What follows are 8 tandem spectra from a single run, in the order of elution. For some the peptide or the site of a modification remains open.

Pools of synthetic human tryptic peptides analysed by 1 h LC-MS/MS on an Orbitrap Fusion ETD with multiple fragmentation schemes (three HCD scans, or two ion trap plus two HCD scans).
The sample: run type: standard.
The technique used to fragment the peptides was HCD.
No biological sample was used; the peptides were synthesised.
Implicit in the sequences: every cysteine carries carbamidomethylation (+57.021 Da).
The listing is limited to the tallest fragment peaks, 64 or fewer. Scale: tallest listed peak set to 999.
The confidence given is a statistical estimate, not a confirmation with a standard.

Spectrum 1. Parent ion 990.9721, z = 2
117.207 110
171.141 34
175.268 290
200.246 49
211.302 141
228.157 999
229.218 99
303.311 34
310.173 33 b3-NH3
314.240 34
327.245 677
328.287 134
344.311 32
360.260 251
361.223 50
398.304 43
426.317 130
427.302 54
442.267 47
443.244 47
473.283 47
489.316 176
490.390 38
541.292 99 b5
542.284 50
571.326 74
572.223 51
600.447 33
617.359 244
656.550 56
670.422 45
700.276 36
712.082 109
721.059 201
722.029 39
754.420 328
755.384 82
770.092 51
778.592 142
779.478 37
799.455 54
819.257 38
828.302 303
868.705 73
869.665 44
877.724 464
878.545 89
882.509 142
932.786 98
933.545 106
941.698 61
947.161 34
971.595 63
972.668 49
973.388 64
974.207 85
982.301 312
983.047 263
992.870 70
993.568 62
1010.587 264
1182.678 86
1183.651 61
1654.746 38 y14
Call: VQVVDEEGDQQHQEGKR
ID confidence: 60%
Other contenders: -
Neutral mass: 1979.930 Da

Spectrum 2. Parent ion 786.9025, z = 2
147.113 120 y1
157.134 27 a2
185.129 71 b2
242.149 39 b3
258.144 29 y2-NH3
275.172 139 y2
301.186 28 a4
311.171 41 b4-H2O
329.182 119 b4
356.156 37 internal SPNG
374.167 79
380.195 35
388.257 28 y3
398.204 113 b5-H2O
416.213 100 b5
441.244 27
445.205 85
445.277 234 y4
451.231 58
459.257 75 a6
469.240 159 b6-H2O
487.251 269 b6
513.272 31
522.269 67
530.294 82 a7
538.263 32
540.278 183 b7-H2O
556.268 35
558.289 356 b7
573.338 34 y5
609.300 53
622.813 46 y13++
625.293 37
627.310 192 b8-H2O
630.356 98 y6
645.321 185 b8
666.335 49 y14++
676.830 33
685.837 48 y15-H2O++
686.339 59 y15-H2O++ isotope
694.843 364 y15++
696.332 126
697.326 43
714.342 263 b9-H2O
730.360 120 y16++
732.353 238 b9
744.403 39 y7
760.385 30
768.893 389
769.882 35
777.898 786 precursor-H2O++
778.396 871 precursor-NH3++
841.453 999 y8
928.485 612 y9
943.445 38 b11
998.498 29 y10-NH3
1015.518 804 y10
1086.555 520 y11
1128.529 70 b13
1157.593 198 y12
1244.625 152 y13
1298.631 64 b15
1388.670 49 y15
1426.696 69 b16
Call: LAGSSAASSPNGQGLQK
ID confidence: 99%
Other contenders: -
PTMs: none; Bond coverage: 16 of 16; Neutral mass: 1571.790 Da

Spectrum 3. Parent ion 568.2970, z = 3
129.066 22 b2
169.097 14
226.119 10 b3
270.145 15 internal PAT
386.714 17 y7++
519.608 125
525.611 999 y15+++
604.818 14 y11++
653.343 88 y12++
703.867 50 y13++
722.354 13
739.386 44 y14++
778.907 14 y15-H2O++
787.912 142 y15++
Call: GAPATPHLADAPKEAEK
ID confidence: 90%
Other contenders: -
PTMs: none; Bond coverage: 6 of 16; Neutral mass: 1701.869 Da

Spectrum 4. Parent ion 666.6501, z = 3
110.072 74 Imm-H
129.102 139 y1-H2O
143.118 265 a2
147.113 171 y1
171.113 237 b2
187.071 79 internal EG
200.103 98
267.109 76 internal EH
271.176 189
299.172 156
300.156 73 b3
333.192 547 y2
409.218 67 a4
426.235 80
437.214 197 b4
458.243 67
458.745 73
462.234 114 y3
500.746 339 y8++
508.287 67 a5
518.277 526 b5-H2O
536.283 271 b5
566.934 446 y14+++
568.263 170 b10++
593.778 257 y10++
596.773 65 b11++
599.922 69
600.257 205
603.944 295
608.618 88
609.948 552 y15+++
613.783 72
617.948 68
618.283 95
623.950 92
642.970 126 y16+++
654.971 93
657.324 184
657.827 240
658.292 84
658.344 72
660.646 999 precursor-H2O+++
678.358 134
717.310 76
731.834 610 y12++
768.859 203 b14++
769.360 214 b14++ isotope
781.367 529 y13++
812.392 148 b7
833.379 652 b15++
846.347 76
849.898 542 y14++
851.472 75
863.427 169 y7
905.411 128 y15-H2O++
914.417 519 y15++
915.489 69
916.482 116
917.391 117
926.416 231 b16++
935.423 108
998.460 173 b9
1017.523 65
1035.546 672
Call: AVEHVFEGEHGTKDEWK
ID confidence: 99%
Other contenders: -
PTMs: none; Bond coverage: 12 of 16; Neutral mass: 1996.928 Da

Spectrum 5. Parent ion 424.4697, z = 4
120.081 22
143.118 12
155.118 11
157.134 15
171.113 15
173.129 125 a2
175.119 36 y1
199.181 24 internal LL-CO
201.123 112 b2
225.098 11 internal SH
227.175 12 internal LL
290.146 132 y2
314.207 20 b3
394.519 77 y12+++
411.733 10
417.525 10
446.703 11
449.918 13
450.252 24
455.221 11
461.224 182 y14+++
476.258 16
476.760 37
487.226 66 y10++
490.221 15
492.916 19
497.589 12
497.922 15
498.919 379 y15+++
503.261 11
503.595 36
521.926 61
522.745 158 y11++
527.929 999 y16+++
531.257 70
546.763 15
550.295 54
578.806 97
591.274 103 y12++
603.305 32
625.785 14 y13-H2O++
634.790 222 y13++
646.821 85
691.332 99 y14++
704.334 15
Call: LSLLSHAGRPGSGGDDR
ID confidence: 99%
Other contenders: -
PTMs: none; Bond coverage: 9 of 16; Neutral mass: 1693.850 Da

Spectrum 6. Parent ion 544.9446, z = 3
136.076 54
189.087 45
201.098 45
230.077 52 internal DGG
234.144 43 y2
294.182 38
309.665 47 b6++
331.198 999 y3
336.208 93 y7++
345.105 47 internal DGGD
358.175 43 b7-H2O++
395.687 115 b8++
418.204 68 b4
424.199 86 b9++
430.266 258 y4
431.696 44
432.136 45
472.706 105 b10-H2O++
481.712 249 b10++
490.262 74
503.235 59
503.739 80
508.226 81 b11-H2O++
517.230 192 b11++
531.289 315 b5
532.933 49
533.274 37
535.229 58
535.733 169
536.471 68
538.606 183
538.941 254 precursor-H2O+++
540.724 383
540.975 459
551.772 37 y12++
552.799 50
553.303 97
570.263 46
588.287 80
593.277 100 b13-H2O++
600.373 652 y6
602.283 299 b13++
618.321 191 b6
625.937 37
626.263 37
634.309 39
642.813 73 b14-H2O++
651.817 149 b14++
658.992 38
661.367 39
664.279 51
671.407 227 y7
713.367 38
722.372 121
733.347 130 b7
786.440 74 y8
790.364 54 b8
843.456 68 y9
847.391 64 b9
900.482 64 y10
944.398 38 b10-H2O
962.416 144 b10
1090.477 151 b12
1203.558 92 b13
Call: RSSSLSDGGDAGLVPSK
ID confidence: 99%
Other contenders: -
PTMs: none; Bond coverage: 12 of 16; Neutral mass: 1631.812 Da

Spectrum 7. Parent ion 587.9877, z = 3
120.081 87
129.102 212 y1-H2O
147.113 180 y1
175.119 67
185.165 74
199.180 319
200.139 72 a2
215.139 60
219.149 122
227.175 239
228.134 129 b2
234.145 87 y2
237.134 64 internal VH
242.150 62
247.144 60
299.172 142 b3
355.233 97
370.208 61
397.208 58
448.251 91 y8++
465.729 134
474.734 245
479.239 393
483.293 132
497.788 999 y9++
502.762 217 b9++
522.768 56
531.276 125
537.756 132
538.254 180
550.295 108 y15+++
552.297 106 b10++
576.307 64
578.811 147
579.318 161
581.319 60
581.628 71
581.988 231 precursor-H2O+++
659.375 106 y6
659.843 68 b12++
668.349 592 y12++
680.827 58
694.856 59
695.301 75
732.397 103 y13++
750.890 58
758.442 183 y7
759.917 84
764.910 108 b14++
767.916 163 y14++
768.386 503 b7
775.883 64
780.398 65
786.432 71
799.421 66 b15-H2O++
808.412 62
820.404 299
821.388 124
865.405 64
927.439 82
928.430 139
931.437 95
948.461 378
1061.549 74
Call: LNAKPEDVHVQSPLSK
ID confidence: 99%
Other contenders: -
PTMs: none; Bond coverage: 11 of 15; Neutral mass: 1760.941 Da

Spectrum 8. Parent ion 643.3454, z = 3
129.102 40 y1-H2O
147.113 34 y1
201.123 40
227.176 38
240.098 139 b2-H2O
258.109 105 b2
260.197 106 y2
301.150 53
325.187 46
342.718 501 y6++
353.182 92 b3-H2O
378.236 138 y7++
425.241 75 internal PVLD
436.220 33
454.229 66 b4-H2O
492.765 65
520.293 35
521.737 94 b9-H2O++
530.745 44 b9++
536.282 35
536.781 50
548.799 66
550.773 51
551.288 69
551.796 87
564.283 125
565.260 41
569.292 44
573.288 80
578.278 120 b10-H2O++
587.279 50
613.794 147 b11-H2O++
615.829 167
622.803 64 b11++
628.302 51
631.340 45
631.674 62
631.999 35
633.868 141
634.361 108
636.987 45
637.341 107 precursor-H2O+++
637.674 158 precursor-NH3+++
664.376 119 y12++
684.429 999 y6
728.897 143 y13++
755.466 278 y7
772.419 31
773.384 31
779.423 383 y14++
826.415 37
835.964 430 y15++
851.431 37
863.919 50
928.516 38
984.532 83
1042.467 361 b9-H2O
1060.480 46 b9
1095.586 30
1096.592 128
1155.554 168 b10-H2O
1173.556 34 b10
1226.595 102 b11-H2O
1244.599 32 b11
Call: EQLTETDKDIAPVLDLK
ID confidence: 99%
Other contenders: -
PTMs: none; Bond coverage: 9 of 16; Neutral mass: 1927.014 Da